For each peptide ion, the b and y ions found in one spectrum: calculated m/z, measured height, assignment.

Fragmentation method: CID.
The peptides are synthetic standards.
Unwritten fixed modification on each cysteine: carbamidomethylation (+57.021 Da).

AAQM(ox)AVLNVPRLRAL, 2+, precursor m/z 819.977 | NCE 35
271.140 7% <b3>
359.240 13% <y3>
412.777 3% <y7++>
418.175 8% <b4>
469.798 3% <y8++>
472.324 28% <y4>
489.213 11% <b5>
526.340 15% <y9++>
584.319 11% <b11++>
588.281 22% <b6>
611.393 36% <y11++>
628.425 6% <y5>
640.861 5% <b12++>
684.911 6% <y12++>
701.365 18% <b7>
718.911 100% <b13++>
725.478 49% <y6>
748.940 17% <y13++>
754.430 88% <b14++>
784.459 13% <y14++>
824.547 12% <y7>
914.476 29% <b9>
938.589 18% <y8>
1011.529 4% <b10>
1051.673 15% <y9>
1150.742 33% <y10>
1167.630 8% <b11>
1221.779 6% <y11>
1280.714 4% <b12>
1368.814 1% <y12>

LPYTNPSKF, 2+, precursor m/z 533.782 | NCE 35
166.086 7% <y1>
211.144 6% <b2>
294.181 4% <y2>
347.182 1% <y6++>
374.207 3% <b3>
381.213 1% <y3>
428.714 8% <y7++>
451.243 8% <b8++>
475.255 3% <b4>
477.240 100% <y8++>
478.266 10% <y4>
589.298 9% <b5>
592.309 8% <y5>
686.351 1% <b6>
693.357 12% <y6>
773.383 21% <b7>
856.420 24% <y7>
901.478 16% <b8>
953.473 9% <y8>

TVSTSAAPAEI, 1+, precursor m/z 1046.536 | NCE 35
332.182 1% <y3>
389.203 1% <b4>
429.234 100% <y4>
476.235 1% <b5>
500.271 41% <y5>
547.272 6% <b6>
571.309 6% <y6>
618.309 36% <b7>
658.341 7% <y7>
715.362 8% <b8>
759.388 9% <y8>
786.399 12% <b9>
846.420 21% <y9>
915.442 44% <b10>
945.489 1% <y10>